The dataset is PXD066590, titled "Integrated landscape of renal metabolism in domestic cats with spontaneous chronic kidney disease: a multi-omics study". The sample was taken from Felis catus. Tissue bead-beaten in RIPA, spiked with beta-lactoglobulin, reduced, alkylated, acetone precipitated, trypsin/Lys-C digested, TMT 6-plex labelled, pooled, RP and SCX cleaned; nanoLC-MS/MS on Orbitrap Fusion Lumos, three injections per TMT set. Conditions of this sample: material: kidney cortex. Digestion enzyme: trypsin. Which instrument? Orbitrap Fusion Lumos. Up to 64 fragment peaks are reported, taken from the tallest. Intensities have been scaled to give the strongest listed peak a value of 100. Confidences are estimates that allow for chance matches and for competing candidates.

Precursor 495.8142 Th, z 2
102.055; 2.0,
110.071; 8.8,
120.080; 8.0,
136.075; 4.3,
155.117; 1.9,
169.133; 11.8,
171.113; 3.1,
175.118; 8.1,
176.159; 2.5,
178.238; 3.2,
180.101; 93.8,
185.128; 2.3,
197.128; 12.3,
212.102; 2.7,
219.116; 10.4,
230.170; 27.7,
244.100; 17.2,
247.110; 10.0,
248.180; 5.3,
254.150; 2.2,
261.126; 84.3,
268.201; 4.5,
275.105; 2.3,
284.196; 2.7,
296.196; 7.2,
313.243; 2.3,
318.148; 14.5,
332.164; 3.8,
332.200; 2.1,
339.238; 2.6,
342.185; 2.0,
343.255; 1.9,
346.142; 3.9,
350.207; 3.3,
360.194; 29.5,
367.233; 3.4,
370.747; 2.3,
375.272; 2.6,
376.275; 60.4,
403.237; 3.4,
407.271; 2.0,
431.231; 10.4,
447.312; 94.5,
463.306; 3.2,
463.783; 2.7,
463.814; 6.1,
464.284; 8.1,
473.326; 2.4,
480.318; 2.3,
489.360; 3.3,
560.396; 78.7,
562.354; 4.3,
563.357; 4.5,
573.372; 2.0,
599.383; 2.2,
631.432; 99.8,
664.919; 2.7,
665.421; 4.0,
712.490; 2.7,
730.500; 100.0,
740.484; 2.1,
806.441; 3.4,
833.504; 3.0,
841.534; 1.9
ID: LM(+15.99)VALAK(+229.16) (prob. 0.99)
Formula: C42[13C]4H84N9[15N]O11S | Calculated mass: 989.6146 Da | Mass error: -0.8 ppm | Matched intensity: 72% | Bonds covered: 5 of 6 | Measured neutral mass: 989.614 Da | Residues the ladder does not order: L1-M2
Fragment assignments:
m/z 171.11: int VA
m/z 185.13: int AL
m/z 197.13: b2-CH4SO
m/z 219.12: int M(+15.99)V-CO
m/z 230.17: tag ion
m/z 247.11: int M(+15.99)V
m/z 261.13: b2
m/z 284.20: int VAL
m/z 296.20: b3-CH4SO
m/z 318.15: int M(+15.99)VA
m/z 332.20: a3
m/z 342.19: b3-H2O
m/z 360.19: b3
m/z 367.23: b4-CH4SO
m/z 376.28: y1
m/z 403.24: a4
m/z 431.23: b4
m/z 447.31: y2
m/z 463.81: prec-CH4SO²⁺
m/z 480.32: b5-CH4SO
m/z 560.40: y3
m/z 631.43: y4
m/z 730.50: y5